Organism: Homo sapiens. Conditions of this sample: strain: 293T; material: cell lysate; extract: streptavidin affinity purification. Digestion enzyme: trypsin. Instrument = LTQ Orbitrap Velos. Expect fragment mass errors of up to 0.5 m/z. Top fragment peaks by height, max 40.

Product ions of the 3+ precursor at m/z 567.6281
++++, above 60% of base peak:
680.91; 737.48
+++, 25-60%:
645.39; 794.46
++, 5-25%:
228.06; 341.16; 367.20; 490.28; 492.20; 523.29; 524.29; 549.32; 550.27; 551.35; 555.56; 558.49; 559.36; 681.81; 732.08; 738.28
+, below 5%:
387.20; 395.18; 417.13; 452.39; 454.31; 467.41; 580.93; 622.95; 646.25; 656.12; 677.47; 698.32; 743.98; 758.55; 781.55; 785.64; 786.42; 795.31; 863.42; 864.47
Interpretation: INLAEDVLAWEHER[+6.0201]
Certainty: 99%
Mods: a heavy SILAC label on R14; Mass error: -0.0 ppm; Matched intensity: 59%; Cleavages seen: 5 of 13; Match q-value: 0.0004; From protein: BOS complex subunit NCLN (NCLN, Q969V3)
Peaks accounted for: 737.48 -> y12^2+ | 680.91 -> y11^2+ | 645.39 -> y10^2+ | 794.46 -> y13^2+ | 523.29 -> y8^2+ or b5-18 | 228.06 -> b2 | 341.16 -> b3 | 580.93 -> y9^2+ | 395.18 -> b4-17